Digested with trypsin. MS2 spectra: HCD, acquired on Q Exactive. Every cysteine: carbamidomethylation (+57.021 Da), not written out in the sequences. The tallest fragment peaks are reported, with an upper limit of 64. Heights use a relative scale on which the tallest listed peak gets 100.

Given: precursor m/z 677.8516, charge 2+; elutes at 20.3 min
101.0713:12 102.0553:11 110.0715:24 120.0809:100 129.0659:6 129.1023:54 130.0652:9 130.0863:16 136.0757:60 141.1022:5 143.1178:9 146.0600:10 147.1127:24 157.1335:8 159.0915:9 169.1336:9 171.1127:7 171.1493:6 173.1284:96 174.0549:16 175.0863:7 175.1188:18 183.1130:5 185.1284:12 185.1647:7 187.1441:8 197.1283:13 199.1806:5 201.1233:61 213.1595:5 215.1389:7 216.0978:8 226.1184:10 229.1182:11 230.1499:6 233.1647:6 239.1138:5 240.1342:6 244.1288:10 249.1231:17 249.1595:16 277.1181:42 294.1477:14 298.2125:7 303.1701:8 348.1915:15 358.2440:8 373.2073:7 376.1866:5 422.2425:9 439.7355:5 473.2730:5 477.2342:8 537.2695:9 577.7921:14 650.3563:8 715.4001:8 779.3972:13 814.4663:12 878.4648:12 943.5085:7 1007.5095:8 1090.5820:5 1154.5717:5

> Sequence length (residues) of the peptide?
Length: 11 residues.

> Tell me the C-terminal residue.
The residue is lysine (K).

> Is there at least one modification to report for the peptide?
Yes, the peptide carries oxidation on M10.

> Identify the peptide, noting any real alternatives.
#1 SLFEVEIDKM(+15.99)K (confident)

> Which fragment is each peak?
102.0553 (Imm-E) | 120.0809 (Imm-F) | 129.1023 (y(1)-H2O) | 130.0863 (y(1)-NH3) | 147.1127 (y(1)) | 173.1284 (a(2)) | 183.1130 (b(2)-H2O) | 201.1233 (b(2)) | 229.1182 (int EV) | 230.1499 (y(2)-CH4SO) | 244.1288 (int DK) | 277.1181 (y(2)-NH3) | 294.1477 (y(2)) | 348.1915 (b(3)) | 358.2440 (y(3)-CH4SO) | 376.1866 (int FEV) | 422.2425 (y(3)) | 439.7355 (y(7)^2) | 473.2730 (y(4)-CH4SO) | 477.2342 (b(4)) | 537.2695 (y(4)) | 577.7921 (y(9)^2) | 650.3563 (y(5)) | 715.4001 (y(6)-CH4SO) | 779.3972 (y(6)) | 814.4663 (y(7)-CH4SO) | 878.4648 (y(7)) | 943.5085 (y(8)-CH4SO) | 1007.5095 (y(8)) | 1090.5820 (y(9)-CH4SO) | 1154.5717 (y(9))

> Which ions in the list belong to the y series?
y1, y2, y3, y4, y5, y6, y7, y8 and y9.

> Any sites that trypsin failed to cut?
Missed cleavages: 1; C-terminal to K9.

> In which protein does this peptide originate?
Pyruvate, phosphate dikinase (GKD85_04120, A0A3R6D8P8, Faecalibacterium prausnitzii), residues 158 to 168; number of other genes with the same peptide: 18.